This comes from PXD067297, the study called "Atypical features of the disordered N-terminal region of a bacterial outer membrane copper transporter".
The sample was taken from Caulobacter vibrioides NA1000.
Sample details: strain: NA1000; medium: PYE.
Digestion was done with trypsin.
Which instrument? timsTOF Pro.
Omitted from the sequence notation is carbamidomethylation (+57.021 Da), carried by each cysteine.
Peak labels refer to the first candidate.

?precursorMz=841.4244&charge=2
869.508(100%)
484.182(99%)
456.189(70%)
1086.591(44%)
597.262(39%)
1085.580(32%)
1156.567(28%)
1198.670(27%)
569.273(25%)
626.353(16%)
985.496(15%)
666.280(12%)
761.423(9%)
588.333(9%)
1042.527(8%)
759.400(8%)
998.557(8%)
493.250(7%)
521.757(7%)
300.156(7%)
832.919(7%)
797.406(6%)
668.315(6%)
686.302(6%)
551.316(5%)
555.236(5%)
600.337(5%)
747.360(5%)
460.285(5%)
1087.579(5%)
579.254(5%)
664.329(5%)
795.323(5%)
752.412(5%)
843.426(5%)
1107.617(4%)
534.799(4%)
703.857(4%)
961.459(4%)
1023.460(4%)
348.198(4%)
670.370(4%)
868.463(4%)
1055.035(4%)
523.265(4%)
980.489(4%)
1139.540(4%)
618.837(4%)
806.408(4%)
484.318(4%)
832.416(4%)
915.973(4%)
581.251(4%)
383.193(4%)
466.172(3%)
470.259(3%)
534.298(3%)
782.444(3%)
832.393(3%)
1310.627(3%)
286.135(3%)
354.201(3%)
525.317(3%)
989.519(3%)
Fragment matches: 588.33 y5 | 869.51 y8 | 998.56 y9 | 1085.58 y10 | 1198.67 y11 | 484.18 b4 | 597.26 b5 | 534.30 y10-H2O^2 | 466.17 b4-H2O | 579.25 b5-H2O | 666.28 b6-H2O | 795.32 b7-H2O | 456.19 a4 | 569.27 a5 | 832.42 prec-H2O^2 | 832.92 prec-NH3^2 | 534.80 y10-H2O^2 iso1
Call: (-17.03)-QEGWISEPAIQEIAK [90%]
Molecular formula: C76H116N18O25
Monoisotopic mass: 1680.8359 Da
Error: -1.0 ppm
Matched intensity: 60%
Backbone bonds with an ion: 5 of 14
From protein: NADH-quinone oxidoreductase chain E (nuoE, A0A0H3C808)
Protein positions: 50-64
Residues the ladder does not order: Q1-W4, P8-I10, Q11-K15